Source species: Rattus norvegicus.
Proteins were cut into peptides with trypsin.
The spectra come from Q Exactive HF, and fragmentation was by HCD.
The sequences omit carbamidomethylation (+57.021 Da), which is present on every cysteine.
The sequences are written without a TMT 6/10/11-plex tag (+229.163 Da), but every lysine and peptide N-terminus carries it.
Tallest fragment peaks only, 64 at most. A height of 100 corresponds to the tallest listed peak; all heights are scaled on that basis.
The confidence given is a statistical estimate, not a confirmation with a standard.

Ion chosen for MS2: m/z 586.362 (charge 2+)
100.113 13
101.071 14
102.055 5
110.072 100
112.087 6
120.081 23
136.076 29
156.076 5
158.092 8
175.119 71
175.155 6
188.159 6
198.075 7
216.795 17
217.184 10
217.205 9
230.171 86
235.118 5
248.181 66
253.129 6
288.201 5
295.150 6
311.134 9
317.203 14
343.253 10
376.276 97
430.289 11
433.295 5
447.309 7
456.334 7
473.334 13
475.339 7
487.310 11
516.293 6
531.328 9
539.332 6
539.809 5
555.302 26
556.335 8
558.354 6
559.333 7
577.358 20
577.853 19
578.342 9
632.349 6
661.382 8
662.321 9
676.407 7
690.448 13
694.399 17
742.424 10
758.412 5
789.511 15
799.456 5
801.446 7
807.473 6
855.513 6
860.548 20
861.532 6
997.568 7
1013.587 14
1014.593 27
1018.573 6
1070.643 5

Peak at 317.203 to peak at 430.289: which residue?
A gap of 113.086 fits leucine or isoleucine (L/I), residue mass 113.084.

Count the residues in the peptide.
Its length is 8 residues.

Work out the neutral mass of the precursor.
1170.709 Da, the result of (m/z minus 1.00728) times 2.

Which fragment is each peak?
y1 +R (175.119); y7 (855.513); b1 +S (317.203); b2 +I (430.289); b3 +F (577.358); b4 +L (690.448); b5 +V (789.511); b6 +A (860.548); y1-NH3 (158.092); y2-NH3 (295.150); y5-NH3 (578.342); parent-NH3²⁺ (577.853); imm(H) (110.072); imm(R-NH3) (112.087); imm(F) (120.081); intact tag (230.171)

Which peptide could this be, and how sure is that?
SIFLVAHR (very high)

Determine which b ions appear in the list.
b1, b2, b3, b4, b5 and b6.

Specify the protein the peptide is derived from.
Signal peptidase complex subunit 2 (Spcs2, D3ZD11), residues 138 to 145.

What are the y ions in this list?
y1 and y7.

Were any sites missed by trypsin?
Missed sites: 0.